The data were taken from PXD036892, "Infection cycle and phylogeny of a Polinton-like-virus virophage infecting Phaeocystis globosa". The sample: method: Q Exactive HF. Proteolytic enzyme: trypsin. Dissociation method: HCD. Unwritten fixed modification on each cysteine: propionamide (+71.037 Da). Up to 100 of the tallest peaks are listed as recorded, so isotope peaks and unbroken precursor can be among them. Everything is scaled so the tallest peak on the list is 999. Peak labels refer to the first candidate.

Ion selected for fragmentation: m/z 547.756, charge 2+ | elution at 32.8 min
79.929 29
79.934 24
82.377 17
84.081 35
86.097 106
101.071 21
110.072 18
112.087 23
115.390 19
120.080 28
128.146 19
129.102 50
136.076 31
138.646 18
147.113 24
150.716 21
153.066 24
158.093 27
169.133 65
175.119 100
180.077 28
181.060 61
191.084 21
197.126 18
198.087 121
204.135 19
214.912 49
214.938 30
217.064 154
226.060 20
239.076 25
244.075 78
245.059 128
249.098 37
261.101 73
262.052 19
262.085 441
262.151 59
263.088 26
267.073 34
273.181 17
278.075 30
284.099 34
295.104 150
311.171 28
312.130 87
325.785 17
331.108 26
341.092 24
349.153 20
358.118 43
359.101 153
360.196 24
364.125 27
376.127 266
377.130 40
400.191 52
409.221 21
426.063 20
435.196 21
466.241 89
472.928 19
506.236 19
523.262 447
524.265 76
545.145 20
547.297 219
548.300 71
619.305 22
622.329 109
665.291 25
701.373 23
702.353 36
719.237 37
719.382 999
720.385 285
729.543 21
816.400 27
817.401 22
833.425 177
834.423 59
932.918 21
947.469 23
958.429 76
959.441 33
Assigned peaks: 719.382 y7, 523.262 y5, 262.085 b2, 720.385 y7 iso1, 376.127 b3, 833.425 y8, 359.101 b3-17, 245.059 b2-17, 198.087 b2-64, 622.329 y6, 175.119 y1, 466.241 y4, 312.130 b3-64, 244.075 b2-18, 524.265 y5 iso1, 169.133 int(PV-28), 262.151 y2, 834.423 y8 iso1, 358.118 b3-18, 377.130 b3 iso1, 702.353 y7-17, 311.171 int(NPV), 120.080 F immonium, 158.093 y1-17, 816.400 y8-17, 263.088 b2 iso1, 360.196 y7^2+, 112.087 R-17 immonium, 701.373 y7-18, 947.469 y9, 817.401 y8-17 iso1, 409.221 y3, 349.153 int(GGFS), 506.236 y5-17, 197.126 int(PV)
Candidate: M[Oxidation]NNPVGGFSR, probability 99%
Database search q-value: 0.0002 | Protein: Ribosomal protein L30 ferredoxin-like fold domain-containing protein (PCOR1465_LOCUS1359, A0A6T5UV82) | Protein positions: 213-222 | Precursor neutral mass: 1093.497 Da